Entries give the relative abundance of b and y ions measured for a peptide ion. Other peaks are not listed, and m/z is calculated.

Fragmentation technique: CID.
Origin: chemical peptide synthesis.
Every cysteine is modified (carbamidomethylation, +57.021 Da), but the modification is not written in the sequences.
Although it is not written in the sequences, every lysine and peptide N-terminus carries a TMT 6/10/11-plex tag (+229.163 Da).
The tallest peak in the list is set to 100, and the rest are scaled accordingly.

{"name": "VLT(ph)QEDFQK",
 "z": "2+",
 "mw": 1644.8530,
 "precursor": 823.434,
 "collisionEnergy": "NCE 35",
 "mass": [329.239, 376.276, 442.323, 504.334, 623.337, 651.403, 751.395, 766.430, 880.438, 895.472, 995.465, 1023.531, 1142.533, 1204.545, 1270.592, 1317.629],
 "ab": [21, 19, 25, 8, 2, 100, 8, 50, 14, 24, 44, 81, 5, 7, 8, 8],
 "ann": ["b1", "y1", "b2", "y2", "b3", "y3", "b4", "y4", "b5", "y5", "b6", "y6", "b7", "y7", "b8", "y8"]}

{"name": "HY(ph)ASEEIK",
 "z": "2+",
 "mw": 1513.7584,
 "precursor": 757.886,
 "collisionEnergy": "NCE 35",
 "mass": [367.229, 374.226, 376.276, 384.668, 417.742, 449.189, 453.261, 489.360, 513.710, 570.252, 574.776, 610.259, 618.402, 681.296, 747.445, 768.328, 834.477, 897.371, 905.514, 1026.413, 1139.497, 1148.544],
 "ab": [32, 5, 100, 5, 15, 3, 4, 81, 9, 15, 16, 44, 63, 65, 21, 11, 42, 48, 49, 74, 68, 58],
 "ann": ["b1", "y4^2", "y1", "b4^2", "y5^2", "b5^2", "y6^2", "y2", "b6^2", "b7^2", "y7^2", "b2", "y3", "b3", "y4", "b4", "y5", "b5", "y6", "b6", "b7", "y7"]}

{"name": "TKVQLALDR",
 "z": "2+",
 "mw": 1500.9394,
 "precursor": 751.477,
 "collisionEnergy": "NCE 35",
 "mass": [290.146, 331.218, 403.230, 458.305, 474.267, 514.847, 550.366, 586.372, 587.351, 606.908, 664.421, 688.476, 715.410, 787.544, 814.478, 915.603, 1028.687, 1099.724, 1171.736, 1212.808, 1327.835],
 "ab": [2, 2, 3, 9, 6, 10, 26, 5, 6, 12, 83, 9, 9, 5, 7, 10, 6, 7, 8, 6, 100],
 "ann": ["y2", "b1", "y3", "b4^2", "y4", "b5^2", "b6^2", "y8^2", "y5", "b7^2", "b8^2", "b2", "y6", "b3", "y7", "b4", "b5", "b6", "y8", "b7", "b8"]}

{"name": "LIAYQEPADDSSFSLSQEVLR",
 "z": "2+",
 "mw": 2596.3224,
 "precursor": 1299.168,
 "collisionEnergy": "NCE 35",
 "mass": [456.338, 516.314, 527.375, 644.373, 690.439, 731.405, 818.497, 825.902, 844.489, 931.521, 947.540, 954.453, 1035.984, 1044.593, 1071.503, 1078.589, 1115.630, 1128.045, 1165.621, 1230.657, 1252.653, 1345.684, 1367.680, 1432.716, 1482.707, 1519.748, 1553.744, 1650.797, 1666.816, 1753.848, 1779.840, 1866.932, 1907.898, 1953.964],
 "ab": [24, 2, 31, 3, 28, 15, 41, 3, 6, 13, 90, 4, 6, 4, 3, 6, 8, 3, 7, 36, 66, 34, 52, 5, 9, 4, 6, 100, 6, 4, 18, 6, 4, 1],
 "ann": ["b2", "y4", "b3", "y5", "b4", "y6", "b5", "y15^2", "y7", "y8", "b6", "y17^2", "y18^2", "b7", "y19^2", "y9", "b8", "y20^2", "y10", "b9", "y11", "b10", "y12", "b11", "y13", "b12", "y14", "y15", "b13", "b14", "y16", "b15", "y17", "b16"]}